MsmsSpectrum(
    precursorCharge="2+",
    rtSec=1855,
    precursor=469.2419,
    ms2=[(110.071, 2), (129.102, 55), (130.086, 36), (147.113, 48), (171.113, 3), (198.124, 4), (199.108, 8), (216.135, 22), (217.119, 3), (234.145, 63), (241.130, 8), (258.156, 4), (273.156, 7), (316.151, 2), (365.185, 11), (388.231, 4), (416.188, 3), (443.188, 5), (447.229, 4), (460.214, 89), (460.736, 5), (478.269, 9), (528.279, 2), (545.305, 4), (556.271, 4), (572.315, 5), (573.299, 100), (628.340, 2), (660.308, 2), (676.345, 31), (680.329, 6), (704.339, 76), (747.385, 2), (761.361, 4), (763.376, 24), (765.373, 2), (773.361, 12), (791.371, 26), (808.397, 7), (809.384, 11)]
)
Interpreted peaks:
| m/z | ion |
|---|---|
| 147.113 | y1 |
| 234.145 | y2 |
| 365.185 | y3 |
| 478.269 | y4 |
| 680.329 | y6 |
| 258.156 | b2 |
| 460.214 | b4 |
| 573.299 | b5 |
| 704.339 | b6 |
| 791.371 | b7 |
| 129.102 | y1-H2O |
| 130.086 | y1-NH3 |
| 216.135 | y2-H2O |
| 217.119 | y2-NH3 |
| 241.130 | b2-NH3 |
| 443.188 | b4-NH3 |
| 556.271 | b5-NH3 |
| 773.361 | b7-H2O |
| 545.305 | a5 |
| 676.345 | a6 |
| 763.376 | a7 |
| 316.151 | SDI internal |
Plausible peptides: {"TRSDIMSK": "99%"}
Mods: none
Molecular formula: C37H68N12O14S
Cleavages seen: 5 of 7
Organism: Dehalobacter restrictus
Order not fixed by the main ion series: T1-R2, S3-D4

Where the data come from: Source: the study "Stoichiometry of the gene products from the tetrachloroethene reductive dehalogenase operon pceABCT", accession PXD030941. This one is from Dehalobacter restrictus. The digesting enzyme was trypsin. Mass spectrometer: Orbitrap Exploris 480. Fragmentation method: HCD.